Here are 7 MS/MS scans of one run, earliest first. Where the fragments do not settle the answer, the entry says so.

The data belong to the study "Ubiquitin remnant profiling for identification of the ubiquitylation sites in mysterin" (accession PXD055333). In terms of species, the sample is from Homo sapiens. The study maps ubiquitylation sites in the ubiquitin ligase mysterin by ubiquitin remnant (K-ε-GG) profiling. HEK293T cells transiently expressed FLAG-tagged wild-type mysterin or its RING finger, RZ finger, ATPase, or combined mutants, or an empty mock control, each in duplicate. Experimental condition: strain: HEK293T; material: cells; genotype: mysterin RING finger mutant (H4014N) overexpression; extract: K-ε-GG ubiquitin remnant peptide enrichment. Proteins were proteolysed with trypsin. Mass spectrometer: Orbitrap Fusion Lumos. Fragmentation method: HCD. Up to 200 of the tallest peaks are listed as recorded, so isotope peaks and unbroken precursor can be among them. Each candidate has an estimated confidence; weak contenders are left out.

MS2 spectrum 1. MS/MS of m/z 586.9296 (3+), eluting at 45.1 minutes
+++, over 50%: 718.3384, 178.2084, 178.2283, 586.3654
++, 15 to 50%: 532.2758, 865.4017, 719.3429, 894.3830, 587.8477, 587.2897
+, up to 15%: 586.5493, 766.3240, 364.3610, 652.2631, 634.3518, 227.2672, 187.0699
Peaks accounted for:
mz,ion
532.2758,y5+
718.3384,y7+
865.4017,y8+
766.3240,b5+
894.3830,b6+
719.3429,y7+ 13C
Proposed sequence: YK[GG]DMNQFGEGEQAK (prob. 90%)
Modifications: a diglycine remnant of ubiquitin on K2 | Molecular formula: C74H111N21O27S | Monoisotopic mass: 1757.7679 Da | Explained intensity: 41% | Backbone bonds with an ion: 4 of 13

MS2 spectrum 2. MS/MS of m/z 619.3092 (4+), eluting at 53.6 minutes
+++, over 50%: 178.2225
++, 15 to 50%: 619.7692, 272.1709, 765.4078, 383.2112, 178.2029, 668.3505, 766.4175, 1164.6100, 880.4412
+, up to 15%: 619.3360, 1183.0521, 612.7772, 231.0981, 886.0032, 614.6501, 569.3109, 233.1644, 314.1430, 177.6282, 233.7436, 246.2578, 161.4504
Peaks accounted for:
mz,ion
668.3505,y6+
765.4078,y7+
383.2112,y7++
880.4412,y8+
1164.6100,b10+
766.4175,y7+ 13C
Proposed sequence: VNK[GG]THSVNGITEEADPTIYSGK (prob. 60%)

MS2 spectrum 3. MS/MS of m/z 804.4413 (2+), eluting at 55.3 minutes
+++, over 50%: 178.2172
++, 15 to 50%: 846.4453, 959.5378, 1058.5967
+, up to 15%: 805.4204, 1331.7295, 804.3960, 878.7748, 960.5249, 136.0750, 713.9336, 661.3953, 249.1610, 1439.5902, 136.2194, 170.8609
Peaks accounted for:
mz,ion
846.4453,y6+
959.5378,y7+
1058.5967,y8+
1331.7295,y11+
249.1610,a2+
136.0750,imm. Y
Proposed sequence: YLTTAVITNK[GG]DVR (prob. 90%)
Modifications: a diglycine remnant of ubiquitin on K10 | Molecular formula: C70H118N20O23 | Monoisotopic mass: 1606.8679 Da | Explained intensity: 31% | Backbone bonds with an ion: 4 of 12

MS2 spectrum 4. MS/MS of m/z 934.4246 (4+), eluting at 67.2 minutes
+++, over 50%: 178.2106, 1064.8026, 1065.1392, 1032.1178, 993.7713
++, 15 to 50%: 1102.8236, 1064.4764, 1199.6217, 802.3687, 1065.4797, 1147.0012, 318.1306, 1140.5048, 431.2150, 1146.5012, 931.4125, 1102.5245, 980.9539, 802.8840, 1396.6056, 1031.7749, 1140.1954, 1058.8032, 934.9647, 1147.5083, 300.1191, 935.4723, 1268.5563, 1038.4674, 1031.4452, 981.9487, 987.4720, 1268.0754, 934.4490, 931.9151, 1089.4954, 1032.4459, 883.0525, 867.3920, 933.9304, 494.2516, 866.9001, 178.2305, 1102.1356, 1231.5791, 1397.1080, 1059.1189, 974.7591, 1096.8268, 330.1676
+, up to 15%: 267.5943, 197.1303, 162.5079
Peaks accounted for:
mz,ion
494.2516,y8++
1102.5245,y9+
1231.5791,y10+
802.3687,y14++
866.9001,y15++
931.4125,y16++
980.9539,y17++
1038.4674,y18++
1146.5012,y20++
1396.6056,y23++
1031.4452,y26+++
1064.4764,y27+++
318.1306,b3+
431.2150,b4+
300.1191,b3-H2O+
330.1676,int SEL
931.9151,y16++ 13C
1031.7749,y26+++ 13C
1032.1178,y26+++ 13C2
1032.4459,y26+++ 13C3
1064.8026,y27+++ 13C
1065.1392,y27+++ 13C2
1065.4797,y27+++ 13C3
1147.0012,y20++ 13C
1147.5083,y20++ 13C2
1397.1080,y23++ 13C
Proposed sequence: TSELIVDGQEEK[GG]DTDVEEGSEVEDERPAWNSK (prob. 90%)
Modifications: a diglycine remnant of ubiquitin on K12 | Molecular formula: C154H240N42O66 | Monoisotopic mass: 3733.6715 Da | Explained intensity: 54% | Backbone bonds with an ion: 14 of 31

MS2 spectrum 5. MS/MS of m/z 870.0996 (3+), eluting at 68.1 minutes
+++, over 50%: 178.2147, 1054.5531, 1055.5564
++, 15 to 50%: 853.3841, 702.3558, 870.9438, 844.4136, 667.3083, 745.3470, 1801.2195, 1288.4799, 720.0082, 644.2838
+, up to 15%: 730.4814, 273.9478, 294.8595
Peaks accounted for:
mz,ion
745.3470,y6+
844.4136,y7+
1054.5531,y9+
667.3083,b6+
853.3841,b7+
702.3558,int PAK[GG]QY
1055.5564,y9+ 13C
Proposed sequence: ETHADLWPAK[GG]QYPLVTPNEER (prob. 90%)
Modifications: a diglycine remnant of ubiquitin on K10 | Molecular formula: C116H174N32O37 | Monoisotopic mass: 2607.2718 Da | Explained intensity: 53% | Backbone bonds with an ion: 5 of 20

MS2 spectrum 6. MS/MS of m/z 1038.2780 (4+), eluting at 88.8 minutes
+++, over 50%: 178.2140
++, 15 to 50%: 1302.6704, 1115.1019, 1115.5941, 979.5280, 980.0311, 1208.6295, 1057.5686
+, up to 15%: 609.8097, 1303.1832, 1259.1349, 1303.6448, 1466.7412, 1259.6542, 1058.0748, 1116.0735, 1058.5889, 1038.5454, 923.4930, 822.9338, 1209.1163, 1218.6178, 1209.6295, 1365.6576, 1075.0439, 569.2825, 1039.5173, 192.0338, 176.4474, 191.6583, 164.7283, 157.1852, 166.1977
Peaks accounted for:
mz,ion
822.9338,y13++
979.5280,y16++
1057.5686,y18++
1115.1019,y19++
1466.7412,y25++
1218.6178,b12+
980.0311,y16++ 13C
1058.0748,y18++ 13C
1115.5941,y19++ 13C
Proposed sequence: ILGQEGDASYLASEISTWDGVIVTPSEKAYEKPPEK[GG]K (prob. 20%); else ILGQEGDASYLASEISTWDGVIVTPSEKAYEK[GG]PPEKK (prob. 15%); else ILGQEGDASYLASEISTWDGVIVTPSEKAYEKPPEKK[GG] (prob. 15%); else ILGQEGDASYLASEISTWDGVIVTPSEK[GG]AYEKPPEKK (prob. 10%)
The fragments leave the site open.

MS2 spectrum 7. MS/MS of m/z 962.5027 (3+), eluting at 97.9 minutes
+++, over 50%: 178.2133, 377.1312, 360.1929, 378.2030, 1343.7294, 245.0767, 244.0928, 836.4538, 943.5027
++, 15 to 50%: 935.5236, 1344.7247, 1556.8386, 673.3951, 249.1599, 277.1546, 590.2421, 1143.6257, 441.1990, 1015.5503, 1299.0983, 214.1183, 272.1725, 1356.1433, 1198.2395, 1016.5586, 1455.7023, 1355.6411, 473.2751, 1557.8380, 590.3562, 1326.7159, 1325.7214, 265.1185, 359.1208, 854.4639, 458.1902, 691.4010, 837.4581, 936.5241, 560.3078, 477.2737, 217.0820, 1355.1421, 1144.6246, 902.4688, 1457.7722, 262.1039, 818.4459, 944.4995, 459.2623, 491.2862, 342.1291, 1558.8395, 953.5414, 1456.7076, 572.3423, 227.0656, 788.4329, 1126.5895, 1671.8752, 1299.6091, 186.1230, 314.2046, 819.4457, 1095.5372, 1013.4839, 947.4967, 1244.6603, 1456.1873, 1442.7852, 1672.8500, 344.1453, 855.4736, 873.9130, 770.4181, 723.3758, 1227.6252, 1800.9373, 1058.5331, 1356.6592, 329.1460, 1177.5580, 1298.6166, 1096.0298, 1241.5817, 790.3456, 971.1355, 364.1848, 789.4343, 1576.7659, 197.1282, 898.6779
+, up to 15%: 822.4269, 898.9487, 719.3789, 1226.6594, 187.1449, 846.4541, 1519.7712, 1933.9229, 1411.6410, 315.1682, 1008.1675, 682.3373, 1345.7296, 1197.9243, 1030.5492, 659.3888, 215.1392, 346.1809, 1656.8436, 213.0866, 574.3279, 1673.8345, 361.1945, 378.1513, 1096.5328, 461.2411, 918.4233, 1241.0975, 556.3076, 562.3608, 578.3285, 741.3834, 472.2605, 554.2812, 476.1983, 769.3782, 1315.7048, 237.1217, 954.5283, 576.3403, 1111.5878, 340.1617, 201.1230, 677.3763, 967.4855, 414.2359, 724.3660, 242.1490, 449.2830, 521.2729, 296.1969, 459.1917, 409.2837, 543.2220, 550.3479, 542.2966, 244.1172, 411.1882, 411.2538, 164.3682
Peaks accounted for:
mz,ion
262.1039,y2+
377.1312,y3+
476.1983,y4+
590.2421,y5+
918.4233,y8+
277.1546,b2+
378.2030,b3+
491.2862,b4+
590.3562,b5+
691.4010,b6+
854.4639,b7+
953.5414,b8+
244.0928,y2-H2O+
245.0767,y2-NH3+
359.1208,y3-H2O+
458.1902,y4-H2O+
1013.4839,y9-H2O+
360.1929,b3-H2O+
473.2751,b4-H2O+
572.3423,b5-H2O+
673.3951,b6-H2O+
836.4538,b7-H2O+
935.5236,b8-H2O+
249.1599,a2+
562.3608,a5+
296.1969,int VPV
315.1682,int TVN
329.1460,int NVD
344.1453,int VDE
364.1848,int VTY
414.2359,int TVNV
459.2623,int YVPV
461.2411,int TYVP
477.2737,int YTLV
788.4329,int PVTTFK[GG]
361.1945,b3-H2O+ 13C
459.1917,y4-H2O+ 13C
789.4343,int PVTTFK[GG] 13C
837.4581,b7-H2O+ 13C
855.4736,b7+ 13C
936.5241,b8-H2O+ 13C
Proposed sequence: LYTLVTYVPVTTFK[GG]NLQTVNVDEN (prob. 99%)
Modifications: a diglycine remnant of ubiquitin on K14 | Molecular formula: C131H205N31O42 | Monoisotopic mass: 2884.4858 Da | Explained intensity: 35% | Backbone bonds with an ion: 12 of 23